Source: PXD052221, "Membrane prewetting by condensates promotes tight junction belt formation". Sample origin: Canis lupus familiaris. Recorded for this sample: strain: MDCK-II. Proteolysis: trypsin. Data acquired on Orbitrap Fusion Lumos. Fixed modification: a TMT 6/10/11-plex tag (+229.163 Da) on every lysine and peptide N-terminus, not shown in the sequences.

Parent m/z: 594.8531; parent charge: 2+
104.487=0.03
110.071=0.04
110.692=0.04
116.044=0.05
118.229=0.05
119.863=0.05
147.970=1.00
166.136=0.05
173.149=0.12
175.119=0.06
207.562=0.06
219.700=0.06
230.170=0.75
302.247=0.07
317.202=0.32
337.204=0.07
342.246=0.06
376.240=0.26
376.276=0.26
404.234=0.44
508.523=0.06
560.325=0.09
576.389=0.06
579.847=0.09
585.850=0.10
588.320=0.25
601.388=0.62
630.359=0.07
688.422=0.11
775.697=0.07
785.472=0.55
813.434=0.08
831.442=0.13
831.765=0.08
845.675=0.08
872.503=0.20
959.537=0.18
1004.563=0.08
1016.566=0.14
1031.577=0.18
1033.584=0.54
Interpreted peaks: intact tag = 230.170 | b1+ = 317.202 | a2+ = 376.240 | y1+ = 376.276 | b2+ = 404.234 | a4+ = 560.325 | precursor-H2O++ = 585.850 | b4+ = 588.320 | y3+ = 601.388 | y4+ = 688.422 | y5+ = 785.472 | b6+ = 813.434 | y6+ = 872.503
Rank 1: SSPSPQK - high
Molecular formula: C46[13C]8H91N11[15N]2O16; Error: +0.1 ppm; Cleavages seen: 5 of 6; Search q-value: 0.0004; Precursor neutral mass: 1187.692 Da